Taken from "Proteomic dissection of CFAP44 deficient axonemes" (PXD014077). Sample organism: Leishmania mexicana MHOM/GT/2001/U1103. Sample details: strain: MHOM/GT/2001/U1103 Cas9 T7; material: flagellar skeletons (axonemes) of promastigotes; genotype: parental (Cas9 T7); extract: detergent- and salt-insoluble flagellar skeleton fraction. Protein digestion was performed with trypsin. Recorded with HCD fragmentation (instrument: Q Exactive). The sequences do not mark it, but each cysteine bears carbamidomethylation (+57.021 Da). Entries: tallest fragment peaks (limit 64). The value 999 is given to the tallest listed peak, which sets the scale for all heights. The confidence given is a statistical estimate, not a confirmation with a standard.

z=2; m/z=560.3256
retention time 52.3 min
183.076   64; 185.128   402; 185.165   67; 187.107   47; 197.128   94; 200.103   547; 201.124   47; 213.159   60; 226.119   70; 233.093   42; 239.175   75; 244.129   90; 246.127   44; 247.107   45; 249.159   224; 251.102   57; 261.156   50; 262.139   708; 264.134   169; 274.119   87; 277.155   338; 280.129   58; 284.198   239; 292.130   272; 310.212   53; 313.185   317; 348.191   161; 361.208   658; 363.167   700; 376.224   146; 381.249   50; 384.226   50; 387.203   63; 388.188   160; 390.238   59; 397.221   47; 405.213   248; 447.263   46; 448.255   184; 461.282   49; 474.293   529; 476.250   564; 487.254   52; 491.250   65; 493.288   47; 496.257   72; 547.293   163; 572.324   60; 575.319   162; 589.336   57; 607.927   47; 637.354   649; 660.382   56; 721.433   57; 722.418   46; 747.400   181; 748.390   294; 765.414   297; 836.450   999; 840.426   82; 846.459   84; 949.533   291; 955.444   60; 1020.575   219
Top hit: VALAQYLVDK
ID confidence: near certain, 99%
Other contenders: -
Mods: none
Formula: C52H86N12O15
Precursor error: +2.8 ppm
Share of listed intensity explained: 78%
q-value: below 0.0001
Protein: Nucleolar protein 56 (LMXM_10_0210, E9AN29)
Location: 289-298
Species: Leishmania mexicana
Residues the ladder does not order: D9-K10
Marked peaks: y(2) 262.139, y(3) 361.208, y(4) 474.293, y(5) 637.354, y(6) 765.414, y(7) 836.450, y(8) 949.533, y(9) 1020.575, b(3) 284.198, y(2)-H2O 244.129, y(6)-H2O 747.400, y(6)-NH3 748.390, int. AL 185.128, int. LV-CO 185.165, int. AQ 200.103, int. LV 213.159, int. YL-CO 249.159, int. QY-CO 264.134, int. YL 277.155, int. QY 292.130, int. LAQ 313.185, int. AQY 363.167, int. YLV 376.224, int. ALAQ 384.226, int. QYL 405.213, int. LAQY 476.250, int. YLVD 491.250